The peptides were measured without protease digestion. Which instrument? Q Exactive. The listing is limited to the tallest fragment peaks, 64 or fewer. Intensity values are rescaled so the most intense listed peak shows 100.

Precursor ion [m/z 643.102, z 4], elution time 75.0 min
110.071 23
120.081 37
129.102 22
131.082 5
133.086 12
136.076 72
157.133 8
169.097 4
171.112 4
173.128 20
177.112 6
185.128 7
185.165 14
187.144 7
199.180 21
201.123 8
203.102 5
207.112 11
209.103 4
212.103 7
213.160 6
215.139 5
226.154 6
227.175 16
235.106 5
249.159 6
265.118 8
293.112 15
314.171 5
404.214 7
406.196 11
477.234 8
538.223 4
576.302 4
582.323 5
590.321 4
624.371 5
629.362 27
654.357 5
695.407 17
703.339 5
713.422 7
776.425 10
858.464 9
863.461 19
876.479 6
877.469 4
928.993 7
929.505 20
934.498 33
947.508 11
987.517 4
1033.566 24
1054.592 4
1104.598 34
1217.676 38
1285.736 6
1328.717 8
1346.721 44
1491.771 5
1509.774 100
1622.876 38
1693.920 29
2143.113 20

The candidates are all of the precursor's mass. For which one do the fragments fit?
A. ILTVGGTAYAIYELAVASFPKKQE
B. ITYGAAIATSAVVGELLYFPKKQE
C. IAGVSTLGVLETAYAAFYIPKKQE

A = ILTVGGTAYAIYELAVASFPKKQE. b and y ions matched: 18 for A, 4 for B and 3 for C.

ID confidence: 99%
Assigned peaks: 120.08: F immonium; 136.08: Y immonium; 157.13: internal-AI-CO; 171.11: internal-AV; 173.13: internal-TV-CO; 185.13: internal-AI; 187.14: internal-LT-CO; 199.18: a2; 201.12: internal-TV; 207.11: internal-AY-CO; 215.14: internal-LT; 226.15: internal-PK; 227.18: b2; 235.11: internal-AY; 265.12: internal-YE-CO; 293.11: internal-YE; 314.17: internal-ELA; 404.21: y3; 406.20: internal-IYE; 477.23: internal-AIYE; 624.37: b7-H2O; 629.36: y5; 695.41: b8-H2O; 713.42: b8; 776.43: y6; 858.46: b9-H2O; 863.46: y7; 876.48: b9; 928.99: y16++; 929.51: b10-H2O; 934.50: y8; 947.51: b10; 1033.57: y9; 1104.60: y10; 1217.68: y11; 1328.72: y12-H2O; 1346.72: y12; 1491.77: y13-H2O; 1509.77: y13; 1622.88: y14; 1693.92: y15; 2143.11: y20